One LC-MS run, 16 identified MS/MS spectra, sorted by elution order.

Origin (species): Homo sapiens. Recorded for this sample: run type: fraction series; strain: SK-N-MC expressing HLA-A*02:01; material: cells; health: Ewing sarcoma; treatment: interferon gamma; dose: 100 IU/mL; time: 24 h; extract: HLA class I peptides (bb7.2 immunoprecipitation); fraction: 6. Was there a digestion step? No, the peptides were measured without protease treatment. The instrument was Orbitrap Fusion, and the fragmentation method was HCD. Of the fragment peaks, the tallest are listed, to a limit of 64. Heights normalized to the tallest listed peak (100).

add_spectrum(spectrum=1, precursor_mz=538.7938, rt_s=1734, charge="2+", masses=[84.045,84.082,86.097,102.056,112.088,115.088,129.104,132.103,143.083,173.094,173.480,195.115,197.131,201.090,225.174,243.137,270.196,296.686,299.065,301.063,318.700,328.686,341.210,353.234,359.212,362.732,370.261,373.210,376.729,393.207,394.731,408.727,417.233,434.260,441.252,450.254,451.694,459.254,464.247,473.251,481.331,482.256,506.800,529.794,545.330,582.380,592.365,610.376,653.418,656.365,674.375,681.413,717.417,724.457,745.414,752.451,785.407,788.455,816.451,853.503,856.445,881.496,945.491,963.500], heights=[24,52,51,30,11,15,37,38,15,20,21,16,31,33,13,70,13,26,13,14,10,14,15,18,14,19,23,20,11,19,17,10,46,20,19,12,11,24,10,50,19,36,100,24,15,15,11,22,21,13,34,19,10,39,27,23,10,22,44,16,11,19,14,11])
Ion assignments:
y1	132.103
b2	270.196
b3	417.233
b4	545.330
b5	674.375
b6	745.414
b6 2+	373.210
b7	816.451
b7 2+	408.727
b8	945.491
b8 2+	473.251
y2-H2O	243.137
b3-CH4SO	353.234
b4-CH4SO	481.331
b5-CH4SO	610.376
b5-H2O	656.365
b5-H2O 2+	328.686
b6-CH4SO	681.413
b7-CH4SO	752.451
b8-CH4SO	881.496
b8-H2O 2+	464.247
a6	717.417
a7	788.455
prec-CH4SO 2+	506.800
prec-H2O 2+	529.794
immonium E-H2O	84.045
immonium K-NH3	84.082
immonium L/I	86.097
immonium E	102.056
immonium R-NH3	112.088
Possible identities:
1. RLM[+15.9949]KEAAEL (confident)

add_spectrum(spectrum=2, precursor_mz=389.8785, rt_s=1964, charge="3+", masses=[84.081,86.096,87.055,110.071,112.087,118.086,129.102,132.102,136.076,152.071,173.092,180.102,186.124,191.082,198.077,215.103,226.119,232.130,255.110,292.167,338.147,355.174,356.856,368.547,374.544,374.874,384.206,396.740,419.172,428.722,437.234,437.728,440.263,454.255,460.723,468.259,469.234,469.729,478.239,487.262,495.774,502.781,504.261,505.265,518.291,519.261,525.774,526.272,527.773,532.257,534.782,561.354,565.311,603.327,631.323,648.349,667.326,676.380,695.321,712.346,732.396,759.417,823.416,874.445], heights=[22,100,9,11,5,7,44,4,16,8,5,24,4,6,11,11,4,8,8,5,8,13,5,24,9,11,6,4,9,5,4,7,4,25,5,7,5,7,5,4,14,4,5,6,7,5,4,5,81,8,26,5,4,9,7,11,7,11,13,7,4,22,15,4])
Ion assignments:
y1	118.086
y2	232.130
y6 2+	396.740
y7 2+	454.255
y8 2+	527.773
b4	532.257
b8 2+	525.774
y2-NH3	215.103
y8-CH4SO 2+	495.774
y8-NH3 2+	519.261
b4-CH4SO	468.259
a4	504.261
prec-CH4SO 3+	368.547
prec-NH3 3+	384.206
int M[+15.9949]DR	419.172
int RIYK	561.354
immonium K-NH3	84.081
immonium L/I	86.096
immonium N	87.055
immonium R-NH3	112.087
immonium Y	136.076
b8 2+ isotope	526.272
Possible identities:
1. IM[+15.9949]DRIYKNV (confident)

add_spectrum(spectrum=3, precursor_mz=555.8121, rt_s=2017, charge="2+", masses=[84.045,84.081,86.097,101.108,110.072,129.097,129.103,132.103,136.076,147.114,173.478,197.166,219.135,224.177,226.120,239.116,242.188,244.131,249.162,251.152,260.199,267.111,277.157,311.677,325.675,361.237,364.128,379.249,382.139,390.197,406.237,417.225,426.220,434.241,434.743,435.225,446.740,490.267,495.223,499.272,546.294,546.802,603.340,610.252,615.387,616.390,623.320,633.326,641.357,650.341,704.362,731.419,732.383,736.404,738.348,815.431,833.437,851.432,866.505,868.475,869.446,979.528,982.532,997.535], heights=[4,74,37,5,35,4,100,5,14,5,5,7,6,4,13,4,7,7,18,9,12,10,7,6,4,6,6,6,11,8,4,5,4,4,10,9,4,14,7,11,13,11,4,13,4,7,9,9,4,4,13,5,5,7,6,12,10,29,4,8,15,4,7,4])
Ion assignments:
y1	132.103
y2	260.199
y5	603.340
y6	732.383
y7	869.446
y7 2+	435.225
y8	982.532
b2	242.188
b3	379.249
b5	623.320
b6	736.404
b7	851.432
b7 2+	426.220
b8	979.528
b8 2+	490.267
b2-H2O	224.177
b3-H2O	361.237
a1	101.108
int HED-H2O	364.128
int HED	382.139
int LHED	495.223
immonium E-H2O	84.045
immonium K-NH3	84.081
immonium L/I	86.097
immonium H	110.072
Possible identities:
1. KLHEDLDKI (confident)

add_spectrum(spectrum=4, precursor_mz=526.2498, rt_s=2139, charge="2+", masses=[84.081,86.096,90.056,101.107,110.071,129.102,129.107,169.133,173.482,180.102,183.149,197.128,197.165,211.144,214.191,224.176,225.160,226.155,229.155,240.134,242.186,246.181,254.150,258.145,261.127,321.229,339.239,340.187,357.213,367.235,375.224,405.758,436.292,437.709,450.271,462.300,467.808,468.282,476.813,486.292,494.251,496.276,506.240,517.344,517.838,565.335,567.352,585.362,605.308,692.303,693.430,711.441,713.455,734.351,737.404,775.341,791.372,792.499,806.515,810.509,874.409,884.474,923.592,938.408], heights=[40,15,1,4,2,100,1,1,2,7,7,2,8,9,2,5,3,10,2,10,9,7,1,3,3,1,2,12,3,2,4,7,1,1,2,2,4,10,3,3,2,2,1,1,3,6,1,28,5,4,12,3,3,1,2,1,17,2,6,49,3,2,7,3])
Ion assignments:
y1	90.056
y4	506.240
y5	605.308
y6	734.351
y7	791.372
y8	938.408
b2	261.127
y8-CH4SO	874.409
b2-CH4SO	197.128
b3-CH4SO	254.150
prec-CH4SO 2+	494.251
immonium L/I	86.096
Possible identities:
1. LM[+15.9949]GEVMREA (probable)
Another precursor seems to contribute: KLPKPLEKV [z=2] - b2 242.186, y2 246.181, b3 339.239, y3 375.224, y5 585.362, y6 713.455, b7 806.515, y7 810.509, y8 923.592

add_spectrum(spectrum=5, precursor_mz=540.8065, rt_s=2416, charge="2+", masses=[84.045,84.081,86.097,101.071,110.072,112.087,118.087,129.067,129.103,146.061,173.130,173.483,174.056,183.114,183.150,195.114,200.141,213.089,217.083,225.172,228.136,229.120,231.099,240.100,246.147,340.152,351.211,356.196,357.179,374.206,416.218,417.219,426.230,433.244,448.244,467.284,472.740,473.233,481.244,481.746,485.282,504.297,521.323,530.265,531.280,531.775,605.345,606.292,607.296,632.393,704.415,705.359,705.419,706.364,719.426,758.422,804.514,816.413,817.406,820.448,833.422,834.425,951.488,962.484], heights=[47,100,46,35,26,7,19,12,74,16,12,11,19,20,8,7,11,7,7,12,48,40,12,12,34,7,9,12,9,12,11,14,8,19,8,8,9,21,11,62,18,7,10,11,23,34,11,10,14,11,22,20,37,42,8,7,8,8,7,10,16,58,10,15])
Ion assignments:
b4	504.297
b5	632.393
b6	719.426
y2-H2O	231.099
b6-H2O 2+	351.211
immonium E-H2O	84.045
immonium K-NH3	84.081
immonium L/I	86.097
immonium R-NH3	112.087
Possible identities:
1. RLFSKSIET (probable)

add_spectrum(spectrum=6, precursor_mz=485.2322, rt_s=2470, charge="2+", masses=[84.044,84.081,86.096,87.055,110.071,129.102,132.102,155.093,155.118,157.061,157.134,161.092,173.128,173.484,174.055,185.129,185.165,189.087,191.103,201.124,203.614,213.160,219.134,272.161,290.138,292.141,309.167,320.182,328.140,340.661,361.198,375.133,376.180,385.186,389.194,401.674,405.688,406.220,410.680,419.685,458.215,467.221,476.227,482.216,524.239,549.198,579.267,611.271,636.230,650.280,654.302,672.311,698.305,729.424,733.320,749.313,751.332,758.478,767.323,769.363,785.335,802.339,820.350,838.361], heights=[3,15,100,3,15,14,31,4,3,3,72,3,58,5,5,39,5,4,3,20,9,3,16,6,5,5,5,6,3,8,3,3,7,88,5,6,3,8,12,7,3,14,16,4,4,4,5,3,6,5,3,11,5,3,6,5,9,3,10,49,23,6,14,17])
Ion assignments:
y1	132.102
y2	219.134
y3	320.182
y4	467.221
y5	524.239
y6	611.271
y7	698.305
y8	785.335
b2	185.129
b3	272.161
b7	650.280
b8	751.332
b9	838.361
y2-H2O	201.124
y8-H2O	767.323
b8-H2O	733.320
b9-H2O	820.350
a2	157.134
prec-H2O 2+	476.227
int TS-CO	161.092
int TS	189.087
immonium L/I	86.096
Possible identities:
1. ALSSSGM[+15.9949]TSI (confident)

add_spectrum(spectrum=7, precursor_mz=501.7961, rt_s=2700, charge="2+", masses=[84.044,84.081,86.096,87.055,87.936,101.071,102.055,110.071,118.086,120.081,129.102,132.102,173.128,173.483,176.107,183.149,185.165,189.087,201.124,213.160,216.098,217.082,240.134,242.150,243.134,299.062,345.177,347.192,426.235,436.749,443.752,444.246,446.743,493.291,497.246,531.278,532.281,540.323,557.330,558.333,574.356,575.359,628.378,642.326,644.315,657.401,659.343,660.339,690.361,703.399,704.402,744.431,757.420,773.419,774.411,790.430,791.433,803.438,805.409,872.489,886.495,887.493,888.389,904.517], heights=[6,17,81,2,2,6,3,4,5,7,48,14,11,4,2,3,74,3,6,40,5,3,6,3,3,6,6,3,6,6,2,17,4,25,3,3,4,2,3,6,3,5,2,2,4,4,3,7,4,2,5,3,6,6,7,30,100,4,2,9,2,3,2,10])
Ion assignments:
y1	132.102
y3	347.192
y5	574.356
y6	703.399
y7	790.430
b2	213.160
b5	557.330
y2-H2O	242.150
y2-NH3	243.134
y8-NH3	886.495
y8-NH3 2+	443.752
a2	185.165
int LS-CO	173.128
int SE-CO	189.087
int LS	201.124
int SQ	216.098
int SE	217.082
int SEK	345.177
int SEKV	444.246
immonium E-H2O	84.044
immonium K-NH3	84.081
immonium L/I	86.096
immonium Q	101.071
immonium E	102.055
Possible identities:
1. VLSEKVSQL (confident)

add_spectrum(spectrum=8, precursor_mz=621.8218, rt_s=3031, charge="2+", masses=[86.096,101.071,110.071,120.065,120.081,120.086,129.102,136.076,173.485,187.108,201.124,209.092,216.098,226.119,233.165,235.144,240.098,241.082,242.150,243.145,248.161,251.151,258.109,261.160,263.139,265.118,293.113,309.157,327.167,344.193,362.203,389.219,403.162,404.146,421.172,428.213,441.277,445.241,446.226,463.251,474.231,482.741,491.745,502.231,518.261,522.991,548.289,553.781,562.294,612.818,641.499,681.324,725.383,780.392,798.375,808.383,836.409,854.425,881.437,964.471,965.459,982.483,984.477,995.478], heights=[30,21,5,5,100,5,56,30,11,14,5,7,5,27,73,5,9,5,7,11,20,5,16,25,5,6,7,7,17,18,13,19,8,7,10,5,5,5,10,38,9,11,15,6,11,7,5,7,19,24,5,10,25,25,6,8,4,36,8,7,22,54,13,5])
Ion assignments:
y1	120.065
y2	248.161
y3	362.203
y4	463.251
y6	725.383
y7	854.425
y8	982.483
y8 2+	491.745
y9 2+	548.289
b2	261.160
b3	389.219
b4	518.261
b5	681.324
b6	780.392
b7	881.437
b8	995.478
b9 2+	562.294
y3-H2O	344.193
y4-H2O	445.241
y4-NH3	446.226
y7-H2O	836.409
y8-H2O	964.471
y8-NH3	965.459
y8-H2O 2+	482.741
b9-NH3 2+	553.781
a2	233.165
prec-H2O 2+	612.818
int VT	201.124
int TN	216.098
int YV-CO	235.144
int QE-H2O	240.098
int LQ	242.150
int NK	243.145
int QE	258.109
int YV	263.139
int EY-CO	265.118
int EY	293.113
int QEY-H2O	403.162
int QEY	421.172
immonium L/I	86.096
immonium Q	101.071
immonium F	120.081
immonium Y	136.076
Possible identities:
1. FLQEYVTNKT (confident)

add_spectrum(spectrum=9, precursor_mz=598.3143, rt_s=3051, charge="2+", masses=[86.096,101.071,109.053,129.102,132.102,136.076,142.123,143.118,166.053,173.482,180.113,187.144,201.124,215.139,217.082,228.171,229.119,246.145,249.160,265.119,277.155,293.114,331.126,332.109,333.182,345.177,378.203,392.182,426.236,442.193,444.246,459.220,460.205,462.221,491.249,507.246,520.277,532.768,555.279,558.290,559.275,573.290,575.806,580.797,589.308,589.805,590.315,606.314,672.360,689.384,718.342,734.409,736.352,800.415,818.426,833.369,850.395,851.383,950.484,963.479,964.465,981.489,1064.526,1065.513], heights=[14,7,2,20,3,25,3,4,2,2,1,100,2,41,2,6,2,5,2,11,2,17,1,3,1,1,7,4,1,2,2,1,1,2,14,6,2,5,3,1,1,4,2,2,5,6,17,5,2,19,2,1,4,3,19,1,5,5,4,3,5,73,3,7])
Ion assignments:
y1	132.102
y2	246.145
y4	462.221
y5	590.315
y6	689.384
y7	818.426
y8	981.489
y8 2+	491.249
b2	215.139
b3	378.203
b4	507.246
b5	606.314
b6	734.409
b8	950.484
b9	1064.526
b9 2+	532.768
y2-NH3	229.119
y5-NH3	573.290
y6-NH3	672.360
y7-H2O	800.415
y8-H2O	963.479
y8-NH3	964.465
a2	187.144
prec-H2O 2+	589.308
prec-NH3 2+	589.805
int SE	217.082
int VK	228.171
int LY-CO	249.160
int YE-CO	265.119
int LY	277.155
int YE	293.114
int SEN	331.126
int KSE	345.177
int YEV	392.182
int EVKS	444.246
int KSEN	459.220
int YEVK	520.277
immonium L/I	86.096
immonium Y	136.076
Possible identities:
1. TLYEVKSENL (confident)

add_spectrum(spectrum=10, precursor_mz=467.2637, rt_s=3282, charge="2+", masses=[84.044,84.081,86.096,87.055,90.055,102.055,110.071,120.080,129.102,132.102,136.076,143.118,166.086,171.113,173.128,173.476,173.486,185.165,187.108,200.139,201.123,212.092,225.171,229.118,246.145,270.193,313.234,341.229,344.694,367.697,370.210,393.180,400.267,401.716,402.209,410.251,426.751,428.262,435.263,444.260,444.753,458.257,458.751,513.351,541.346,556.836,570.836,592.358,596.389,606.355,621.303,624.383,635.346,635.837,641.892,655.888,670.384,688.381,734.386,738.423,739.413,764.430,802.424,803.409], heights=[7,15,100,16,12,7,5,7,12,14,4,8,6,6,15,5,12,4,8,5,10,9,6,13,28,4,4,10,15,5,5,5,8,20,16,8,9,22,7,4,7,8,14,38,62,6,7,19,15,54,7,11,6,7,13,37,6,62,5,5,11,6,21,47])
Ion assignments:
y1	132.102
y2	246.145
y3	393.180
b2	270.193
b3	341.229
b4	428.262
b5	541.346
b6	688.381
b6 2+	344.694
b7	802.424
b7 2+	401.716
y2-NH3	229.118
b4-H2O	410.251
b6-CH4SO	624.383
b7-CH4SO	738.423
a3	313.234
a4	400.267
a5	513.351
prec-CH4SO 2+	435.263
prec-H2O 2+	458.257
prec-NH3 2+	458.751
int SL-CO	173.128
int SL	201.123
immonium L/I	86.096
immonium N	87.055
Possible identities:
1. RLASLM[+15.9949]NL (confident)

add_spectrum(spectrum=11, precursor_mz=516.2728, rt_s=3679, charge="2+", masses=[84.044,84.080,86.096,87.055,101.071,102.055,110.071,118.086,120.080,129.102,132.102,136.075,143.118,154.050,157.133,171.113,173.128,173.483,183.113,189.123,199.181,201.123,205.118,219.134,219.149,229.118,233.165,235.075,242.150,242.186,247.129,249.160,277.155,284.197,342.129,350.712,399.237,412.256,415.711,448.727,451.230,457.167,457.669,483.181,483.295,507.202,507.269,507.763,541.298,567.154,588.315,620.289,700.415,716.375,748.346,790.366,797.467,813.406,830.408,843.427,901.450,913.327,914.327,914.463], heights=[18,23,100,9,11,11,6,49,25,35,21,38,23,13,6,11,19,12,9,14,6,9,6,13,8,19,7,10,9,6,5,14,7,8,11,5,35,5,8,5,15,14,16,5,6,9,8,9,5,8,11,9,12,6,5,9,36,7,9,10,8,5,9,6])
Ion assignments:
y1	118.086
y2	219.134
y6	620.289
y7	748.346
b2	171.113
b3	284.197
b4	412.256
b5	541.298
b8	813.406
b9	914.463
y2-H2O	201.123
y8-H2O	843.427
a2	143.118
prec-H2O 2+	507.269
prec-NH3 2+	507.763
immonium E-H2O	84.044
immonium L/I	86.096
immonium N	87.055
immonium Q	101.071
immonium E	102.055
Possible identities:
1. GLLQEGNTTV (confident)

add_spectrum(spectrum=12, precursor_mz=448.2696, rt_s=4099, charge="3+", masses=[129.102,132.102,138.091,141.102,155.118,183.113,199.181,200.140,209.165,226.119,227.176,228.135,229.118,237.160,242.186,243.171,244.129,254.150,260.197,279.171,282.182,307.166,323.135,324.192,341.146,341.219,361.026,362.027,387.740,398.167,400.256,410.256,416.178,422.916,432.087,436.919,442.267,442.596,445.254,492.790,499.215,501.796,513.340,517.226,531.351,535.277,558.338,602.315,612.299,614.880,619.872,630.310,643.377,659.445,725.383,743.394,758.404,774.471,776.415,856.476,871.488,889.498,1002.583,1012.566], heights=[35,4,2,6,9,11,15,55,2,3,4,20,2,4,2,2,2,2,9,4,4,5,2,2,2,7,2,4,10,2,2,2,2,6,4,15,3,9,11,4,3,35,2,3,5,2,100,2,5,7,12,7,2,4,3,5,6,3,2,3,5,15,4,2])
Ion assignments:
y1	132.102
y2	260.197
y5	531.351
y6	659.445
y7	774.471
y7 2+	387.740
y8	889.498
y8 2+	445.254
y9	1002.583
y9 2+	501.796
y10 2+	558.338
y11 2+	614.880
y11 3+	410.256
b2	228.135
b3	341.219
y2-H2O	242.186
y2-NH3	243.171
y5-H2O	513.340
y8-H2O	871.488
y9-H2O 2+	492.790
b3-NH3	324.192
a2	200.140
prec-H2O 3+	442.267
prec-NH3 3+	442.596
int LL-CO	199.181
int LL	227.176
int ID	229.118
int DK	244.129
int KGTI	400.256
int DDKG	416.178
Possible identities:
1. NLLIDDKGTIKL (confident)

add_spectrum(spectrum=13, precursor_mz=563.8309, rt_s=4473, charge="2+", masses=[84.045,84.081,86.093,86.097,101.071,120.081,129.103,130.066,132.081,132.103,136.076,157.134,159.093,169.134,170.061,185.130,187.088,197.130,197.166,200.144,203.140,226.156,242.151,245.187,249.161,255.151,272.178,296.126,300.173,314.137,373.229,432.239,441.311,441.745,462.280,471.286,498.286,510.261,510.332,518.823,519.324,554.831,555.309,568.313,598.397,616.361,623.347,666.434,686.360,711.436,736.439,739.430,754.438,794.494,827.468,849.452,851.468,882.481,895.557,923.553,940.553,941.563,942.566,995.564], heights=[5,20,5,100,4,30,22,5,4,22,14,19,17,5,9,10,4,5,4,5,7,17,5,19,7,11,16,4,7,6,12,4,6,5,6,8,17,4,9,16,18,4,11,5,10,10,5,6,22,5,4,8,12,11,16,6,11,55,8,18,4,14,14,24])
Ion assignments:
y1	132.103
y2	245.187
y4	441.311
y7	754.438
b3	373.229
b6	686.360
b8	882.481
b8 2+	441.745
b9	995.564
b9 2+	498.286
prec-H2O 2+	554.831
int PSE-H2O	296.126
int PSE	314.137
int PSEPV	510.261
int PSEPVL	623.347
immonium E-H2O	84.045
immonium K-NH3	84.081
immonium L/I	86.097
Possible identities:
1. KMLPSEPVLL (probable)

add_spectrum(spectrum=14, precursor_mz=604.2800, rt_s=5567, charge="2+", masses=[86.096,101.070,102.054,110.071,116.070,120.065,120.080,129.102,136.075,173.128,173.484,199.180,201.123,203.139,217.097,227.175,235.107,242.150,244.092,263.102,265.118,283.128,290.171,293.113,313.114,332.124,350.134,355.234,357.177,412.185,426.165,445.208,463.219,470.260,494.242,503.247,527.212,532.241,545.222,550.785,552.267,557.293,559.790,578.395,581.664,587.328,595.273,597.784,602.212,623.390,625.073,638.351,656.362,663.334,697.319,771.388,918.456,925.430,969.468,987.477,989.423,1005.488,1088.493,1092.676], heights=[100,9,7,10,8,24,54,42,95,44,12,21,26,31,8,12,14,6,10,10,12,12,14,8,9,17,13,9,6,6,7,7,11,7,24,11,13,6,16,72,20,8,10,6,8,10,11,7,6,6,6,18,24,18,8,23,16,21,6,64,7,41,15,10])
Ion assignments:
y1	120.065
y2	283.128
y4	545.222
b2	201.123
b6	663.334
b8	925.430
b9	1088.493
y1-H2O	102.054
y2-H2O	265.118
y3-H2O	412.185
y4-H2O	527.212
y6-H2O	697.319
y8-H2O	989.423
b5-H2O	532.241
a2	173.128
prec-H2O 2+	595.273
int DF-CO	235.107
int DF	263.102
int YE	293.113
int YEG-H2O	332.124
int YEG	350.134
int DFY	426.165
int LYEG	463.219
immonium L/I	86.096
immonium F	120.080
immonium Y	136.075
Possible identities:
1. SLYEGIDFYT (probable)

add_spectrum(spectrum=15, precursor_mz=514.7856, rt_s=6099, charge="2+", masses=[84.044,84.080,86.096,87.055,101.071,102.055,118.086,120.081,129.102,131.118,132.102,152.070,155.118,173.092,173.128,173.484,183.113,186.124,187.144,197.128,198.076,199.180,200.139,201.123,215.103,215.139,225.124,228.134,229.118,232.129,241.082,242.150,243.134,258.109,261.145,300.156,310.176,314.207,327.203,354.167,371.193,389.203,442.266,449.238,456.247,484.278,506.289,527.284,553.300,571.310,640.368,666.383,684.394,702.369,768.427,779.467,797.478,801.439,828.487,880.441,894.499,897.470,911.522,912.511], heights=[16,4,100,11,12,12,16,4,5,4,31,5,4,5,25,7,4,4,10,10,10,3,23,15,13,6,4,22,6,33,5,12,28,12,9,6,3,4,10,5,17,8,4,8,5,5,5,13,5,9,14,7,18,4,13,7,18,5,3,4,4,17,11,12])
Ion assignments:
y1	132.102
y2	261.145
y3	389.203
y6	702.369
y7	801.439
b2	228.134
b3	327.203
b4	456.247
b5	527.284
b6	640.368
b7	768.427
b8	897.470
y2-H2O	243.134
y3-H2O	371.193
y4-H2O	484.278
b3-NH3	310.176
b8-NH3	880.441
a1	87.055
a2	200.139
int VE-CO	201.123
int VE	229.118
int LQ	242.150
int QE	258.109
int VEA	300.156
immonium E-H2O	84.044
immonium L/I	86.096
immonium Q	101.071
immonium E	102.055
Possible identities:
1. NLVEALQEL (confident)

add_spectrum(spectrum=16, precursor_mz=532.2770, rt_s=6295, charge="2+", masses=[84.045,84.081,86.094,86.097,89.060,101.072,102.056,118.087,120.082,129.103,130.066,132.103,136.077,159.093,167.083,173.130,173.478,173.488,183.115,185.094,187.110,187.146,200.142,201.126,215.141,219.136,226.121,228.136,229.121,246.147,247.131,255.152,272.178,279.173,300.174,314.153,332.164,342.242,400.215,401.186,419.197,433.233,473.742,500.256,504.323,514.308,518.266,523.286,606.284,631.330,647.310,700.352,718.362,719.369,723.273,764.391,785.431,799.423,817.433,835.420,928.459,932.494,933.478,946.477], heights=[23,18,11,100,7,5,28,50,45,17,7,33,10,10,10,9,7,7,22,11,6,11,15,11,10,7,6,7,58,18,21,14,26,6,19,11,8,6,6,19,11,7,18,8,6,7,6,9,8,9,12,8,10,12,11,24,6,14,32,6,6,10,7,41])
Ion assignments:
y1	118.087
y2	247.131
y4	433.233
y7	764.391
b2	300.174
b5	631.330
b6	718.362
b7	817.433
b8	946.477
y2-H2O	229.121
b6-H2O	700.352
b7-H2O	799.423
b8-H2O	928.459
a2	272.178
int PS-H2O	167.083
int PS	185.094
int SV	187.110
int PSF-H2O	314.153
int PSF	332.164
int PSFS	419.197
int PSFSV	518.266
int PSFSVE	647.310
immonium E-H2O	84.045
immonium L/I	86.097
immonium E	102.056
immonium F	120.082
immonium W	159.093
Possible identities:
1. WLPSFSVEV (confident)